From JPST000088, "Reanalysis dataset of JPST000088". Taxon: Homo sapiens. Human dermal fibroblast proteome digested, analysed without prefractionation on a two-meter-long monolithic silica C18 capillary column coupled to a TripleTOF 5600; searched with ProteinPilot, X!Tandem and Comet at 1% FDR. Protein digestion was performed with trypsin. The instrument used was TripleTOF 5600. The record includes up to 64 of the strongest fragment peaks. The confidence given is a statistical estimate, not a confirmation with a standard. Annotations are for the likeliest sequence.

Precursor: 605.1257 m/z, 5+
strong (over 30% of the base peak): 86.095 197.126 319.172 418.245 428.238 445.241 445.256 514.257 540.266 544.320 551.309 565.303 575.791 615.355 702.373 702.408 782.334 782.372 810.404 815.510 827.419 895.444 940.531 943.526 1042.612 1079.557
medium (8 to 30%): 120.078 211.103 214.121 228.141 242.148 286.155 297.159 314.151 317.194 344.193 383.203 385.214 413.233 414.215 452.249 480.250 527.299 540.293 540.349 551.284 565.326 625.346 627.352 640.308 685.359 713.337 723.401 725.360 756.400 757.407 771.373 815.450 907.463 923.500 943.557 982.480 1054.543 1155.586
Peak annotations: 317.194 [y3+], 445.256 [y4+], 544.320 [y5+], 615.355 [y6+], 943.526 [y9+], 1042.612 [y10+], 314.151 [b3+], 514.257 [b5+], 627.352 [b6+], 756.400 [b7+], 827.419 [b8+], 527.299 [y5-NH3+], 685.359 [y7-NH3+], 810.404 [b8-NH3+], 923.500 [b9-NH3+], 286.155 [a3+], 86.095 [imm. L/I]
Sequence: AQNVTLEAILQNATSDNPVVQLSAVQAAR
Posterior probability: 90%
Intensity explained: 30%
Precursor neutral mass: 3020.592 Da